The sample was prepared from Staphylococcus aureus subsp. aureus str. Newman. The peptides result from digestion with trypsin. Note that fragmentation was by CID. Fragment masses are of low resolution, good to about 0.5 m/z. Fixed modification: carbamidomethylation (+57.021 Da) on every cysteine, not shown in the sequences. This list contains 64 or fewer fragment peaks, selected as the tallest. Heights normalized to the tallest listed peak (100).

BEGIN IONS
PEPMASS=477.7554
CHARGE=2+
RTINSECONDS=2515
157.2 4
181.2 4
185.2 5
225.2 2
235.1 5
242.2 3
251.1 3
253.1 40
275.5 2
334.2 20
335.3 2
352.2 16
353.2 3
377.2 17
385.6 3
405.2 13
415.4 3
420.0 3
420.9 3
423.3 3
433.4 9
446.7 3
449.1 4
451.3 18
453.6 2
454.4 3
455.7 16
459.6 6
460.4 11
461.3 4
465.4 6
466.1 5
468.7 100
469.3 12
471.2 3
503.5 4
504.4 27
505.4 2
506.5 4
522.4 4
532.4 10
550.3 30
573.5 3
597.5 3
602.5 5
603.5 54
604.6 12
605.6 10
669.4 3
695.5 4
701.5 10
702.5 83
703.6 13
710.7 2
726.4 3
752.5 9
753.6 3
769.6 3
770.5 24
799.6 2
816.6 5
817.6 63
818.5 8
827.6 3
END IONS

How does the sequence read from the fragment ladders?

For precursor m/z 477.7554 and charge 2+: neutral mass 953.496 Da.

Reading the y ions from the C-terminus, with water plus a proton (19.018) as the start:
y? 185.2: +166.2 = a gap that this step does not resolve
y? 433.4: +248.2 = maybe F + T, or M(+15.99) + T; order not shown
y? 504.4: +71.0 = A
y? 603.5: +99.1 = V
y? 702.5: +99.0 = V
y? 817.6: +115.1 = D
Whole peptide (MH+) minus the last y ion: 136.9 = H

b ions: N-terminus first, starting mass one proton (1.007):
b2 253.1: +252.1 = maybe D + H; order not shown
b3 352.2: +99.1 = V
b4 451.3: +99.1 = V
b5 522.4: +71.1 = A
b6 669.4: +147.0 = F
b7 770.5: +101.1 = T
From the last b ion to the whole peptide (MH+ - H2O): 166.0 = a gap that this step does not resolve

The steps fix HDVVAFT{166.2}, where a mass stands for residues that they leave open.

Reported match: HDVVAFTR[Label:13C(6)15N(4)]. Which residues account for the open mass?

The gap of 166.2 is R[Label:13C(6)15N(4)], calculated 166.109.
Whole peptide: calculated 953.496 Da, measured 953.496.

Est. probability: 99%
Ion assignments:
  185.2 y1
  225.2 a2
  235.1 b2-H2O
  253.1 b2
  334.2 b3-H2O
  352.2 b3
  353.2 b3 13C
  415.4 y3-H2O
  423.3 a4
  433.4 y3
  451.3 b4
  468.7 p-H2O^2
  504.4 y4
  505.4 y4 13C
  522.4 b5
  603.5 y5
  604.6 y5 13C
  669.4 b6
  702.5 y6
  703.6 y6 13C
  752.5 b7-H2O
  753.6 b7-H2O 13C
  770.5 b7
  799.6 y7-H2O
  817.6 y7
  818.5 y7 13C